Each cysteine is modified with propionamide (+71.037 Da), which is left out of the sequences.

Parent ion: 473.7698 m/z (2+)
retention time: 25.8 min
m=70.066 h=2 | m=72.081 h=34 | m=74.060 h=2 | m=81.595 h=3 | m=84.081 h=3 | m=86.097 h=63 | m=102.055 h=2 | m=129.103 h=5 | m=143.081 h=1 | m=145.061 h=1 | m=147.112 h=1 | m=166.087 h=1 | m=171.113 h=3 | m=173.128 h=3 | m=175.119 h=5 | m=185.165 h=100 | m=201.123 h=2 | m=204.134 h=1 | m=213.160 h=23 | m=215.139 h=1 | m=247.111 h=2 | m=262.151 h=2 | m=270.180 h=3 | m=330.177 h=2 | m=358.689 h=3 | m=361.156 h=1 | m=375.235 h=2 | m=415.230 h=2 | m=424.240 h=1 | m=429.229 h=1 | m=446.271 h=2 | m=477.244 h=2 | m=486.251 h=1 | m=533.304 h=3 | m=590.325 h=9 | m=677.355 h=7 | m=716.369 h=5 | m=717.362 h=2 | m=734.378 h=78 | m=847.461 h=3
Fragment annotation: y1 +R 175.12, y2 +S 262.15, y3 +L 375.24, y4 +A 446.27, y5 +S 533.30, y6 +G 590.33, y7 +S 677.36, y8 +G 734.38, y9 +I 847.46, y9^2 424.24, b2 +VI 213.16, b3 +G 270.18, y7-H2O^2 330.18, y8-H2O 716.37, y8-H2O^2 358.69, y9-H2O^2 415.23, a2 185.17, internal GS 145.06, internal IG 171.11, internal LS-CO 173.13, internal LS 201.12, imm. V 72.08, imm. L/I 86.10
Best hit: VIGSGSALSR 0.99
Modified residues: none
Elemental formula: C39H71N13O14
Error: +0.7 ppm
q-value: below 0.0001
Order taken from the database: none

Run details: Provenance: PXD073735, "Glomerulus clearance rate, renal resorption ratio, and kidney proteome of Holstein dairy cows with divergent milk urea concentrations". Source species: Bos taurus. Experimental condition: strain: German Holstein; material: kidney cortex and medulla; medium: total mixed ration, 15% crude protein. Cleaved with trypsin. Instrument of acquisition: Q Exactive HF.